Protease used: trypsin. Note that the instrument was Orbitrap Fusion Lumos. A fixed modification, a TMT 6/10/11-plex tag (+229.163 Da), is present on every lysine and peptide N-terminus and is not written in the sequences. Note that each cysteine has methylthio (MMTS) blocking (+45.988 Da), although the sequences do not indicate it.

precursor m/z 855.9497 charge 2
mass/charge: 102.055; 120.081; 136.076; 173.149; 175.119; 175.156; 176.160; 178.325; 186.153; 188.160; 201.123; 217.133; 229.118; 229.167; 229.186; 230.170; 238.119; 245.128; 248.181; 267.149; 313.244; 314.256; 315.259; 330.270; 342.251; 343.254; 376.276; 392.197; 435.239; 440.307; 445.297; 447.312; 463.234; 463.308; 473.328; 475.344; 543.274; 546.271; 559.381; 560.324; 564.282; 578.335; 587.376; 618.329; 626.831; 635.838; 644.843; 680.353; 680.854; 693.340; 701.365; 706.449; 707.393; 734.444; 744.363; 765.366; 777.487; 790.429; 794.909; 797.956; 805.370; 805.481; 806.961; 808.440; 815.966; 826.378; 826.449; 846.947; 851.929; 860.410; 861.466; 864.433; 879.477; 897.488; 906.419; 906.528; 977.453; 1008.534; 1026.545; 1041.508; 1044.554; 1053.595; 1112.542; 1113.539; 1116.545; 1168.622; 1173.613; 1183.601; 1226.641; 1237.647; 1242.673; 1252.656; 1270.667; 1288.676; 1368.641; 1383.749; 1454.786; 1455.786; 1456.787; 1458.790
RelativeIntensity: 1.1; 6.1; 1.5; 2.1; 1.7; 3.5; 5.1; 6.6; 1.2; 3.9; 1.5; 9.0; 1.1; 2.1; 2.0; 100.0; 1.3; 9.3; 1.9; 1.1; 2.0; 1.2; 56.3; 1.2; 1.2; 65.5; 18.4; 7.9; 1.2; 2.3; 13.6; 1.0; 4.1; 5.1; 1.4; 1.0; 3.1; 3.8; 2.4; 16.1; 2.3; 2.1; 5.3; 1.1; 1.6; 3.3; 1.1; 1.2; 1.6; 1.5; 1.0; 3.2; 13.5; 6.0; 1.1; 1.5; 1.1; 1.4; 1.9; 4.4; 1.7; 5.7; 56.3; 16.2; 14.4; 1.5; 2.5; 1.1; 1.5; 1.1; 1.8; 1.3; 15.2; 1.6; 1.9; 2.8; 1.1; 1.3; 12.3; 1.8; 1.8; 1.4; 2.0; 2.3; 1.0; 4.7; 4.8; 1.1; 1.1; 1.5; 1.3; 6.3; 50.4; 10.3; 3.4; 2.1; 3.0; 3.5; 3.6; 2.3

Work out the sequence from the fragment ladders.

The precursor's neutral mass is 1709.885 Da, given m/z 855.9497 and charge 2+.

Take water plus a proton (19.018) as the start and read the y series from the C-terminus:
y1 376.276: +357.258 = K(+229.16)
y2 543.274: +166.998 = S(+79.97)
y4 805.370: +262.096 = a gap that may be C(+45.99) + L/I, or D + F, or M + M (this step gives no order)
y5 906.419: +101.049 = T
y6 977.453: +71.034 = A
y? 1368.641: +391.188 = a stretch that the mass alone does not identify
Final y -> MH+: 342.25 = L/I with the terminal +229.16

From the N-terminus, the b series, with one proton (1.007) as its origin:
b1 343.254: +342.247 = L/I with the terminal +229.16
b2 440.307: +97.053 = P
b3 587.376: +147.069 = F
b4 734.444: +147.068 = F
b5 805.481: +71.037 = A
b6 906.528: +101.047 = T
b7 1053.595: +147.067 = F
b8 1168.622: +115.027 = D
From the end of the b ladder to the whole peptide (MH+, less water): 524.26 = a stretch that the mass alone does not identify

Match = IPFFATFDS(+79.97)K, mass (calc.) = 1709.884 Da. The ladders do not distinguish L from I.

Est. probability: 99%
Fragment ions: y1 +K = 376.276, y2 +S(+79.97) = 543.274, y4 +FD = 805.370, y5 +T = 906.419, y6 +A = 977.453, y9 +PFF = 1368.641, b1 +I = 343.254, b2 +P = 440.307, b3 +F = 587.376, b4 +F = 734.444, b5 +A = 805.481, b6 +T = 906.528, b7 +F = 1053.595, b8 +D = 1168.622, y2-H3PO4 = 445.297, y3-H3PO4 = 560.324, y4-H3PO4 = 707.393, y5-H3PO4 = 808.440, y6-H3PO4 = 879.477, y7-H3PO4 = 1026.545, y8-H3PO4 = 1173.613, y9-H3PO4 = 1270.667, y9-H3PO4^2+ = 635.838, b9-H3PO4 = 1237.647, a1 = 315.259, a3 = 559.381, a4 = 706.449, a5 = 777.487, parent-H3PO4^2+ = 806.961, parent-H2O^2+ = 846.947, internal PF-CO = 217.133, internal PF = 245.128, internal PFF = 392.197, internal PFFA = 463.234, internal PFFAT = 564.282, immonium F = 120.081, cleaved tag = 230.170